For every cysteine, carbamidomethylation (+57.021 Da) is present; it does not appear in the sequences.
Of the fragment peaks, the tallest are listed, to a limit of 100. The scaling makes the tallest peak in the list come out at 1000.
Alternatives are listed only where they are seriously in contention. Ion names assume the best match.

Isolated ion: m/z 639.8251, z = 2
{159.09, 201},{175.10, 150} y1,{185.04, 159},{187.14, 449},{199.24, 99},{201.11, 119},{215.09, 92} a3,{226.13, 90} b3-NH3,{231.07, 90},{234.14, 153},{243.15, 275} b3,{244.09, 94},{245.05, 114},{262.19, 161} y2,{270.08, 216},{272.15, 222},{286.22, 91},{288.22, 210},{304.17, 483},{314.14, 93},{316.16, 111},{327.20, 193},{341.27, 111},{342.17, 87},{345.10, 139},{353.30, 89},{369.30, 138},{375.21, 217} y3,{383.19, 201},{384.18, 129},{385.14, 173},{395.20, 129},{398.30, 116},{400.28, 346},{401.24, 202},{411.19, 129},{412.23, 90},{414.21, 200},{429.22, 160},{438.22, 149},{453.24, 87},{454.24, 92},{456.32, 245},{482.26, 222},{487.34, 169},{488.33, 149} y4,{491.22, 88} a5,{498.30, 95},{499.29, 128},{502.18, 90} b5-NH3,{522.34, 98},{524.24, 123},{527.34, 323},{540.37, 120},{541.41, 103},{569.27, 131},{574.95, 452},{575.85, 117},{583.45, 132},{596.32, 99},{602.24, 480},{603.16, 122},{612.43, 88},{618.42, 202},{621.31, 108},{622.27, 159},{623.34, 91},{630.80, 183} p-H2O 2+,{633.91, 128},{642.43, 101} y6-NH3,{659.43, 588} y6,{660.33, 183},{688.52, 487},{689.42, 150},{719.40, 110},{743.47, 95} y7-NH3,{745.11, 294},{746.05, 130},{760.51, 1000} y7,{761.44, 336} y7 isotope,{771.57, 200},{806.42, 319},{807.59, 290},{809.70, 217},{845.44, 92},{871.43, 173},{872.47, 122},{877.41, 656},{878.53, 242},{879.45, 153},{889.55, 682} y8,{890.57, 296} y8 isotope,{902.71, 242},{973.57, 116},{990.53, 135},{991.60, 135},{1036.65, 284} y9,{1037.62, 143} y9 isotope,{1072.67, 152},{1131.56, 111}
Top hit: GANFETGNIISR
ID confidence: 0.99
Next best: none
Modifications: none
Precursor mass error: -0.6 ppm
Matched intensity: 26%
Bond coverage: 8 of 11
Residues the ladder does not order: G1-N3, G7-N8

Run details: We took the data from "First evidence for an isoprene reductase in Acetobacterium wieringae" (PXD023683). The proteins had been digested by trypsin. Spectra from Orbitrap Fusion Lumos, fragmentation method HCD. Fragments were measured at unit resolution, so match them within 0.5 m/z.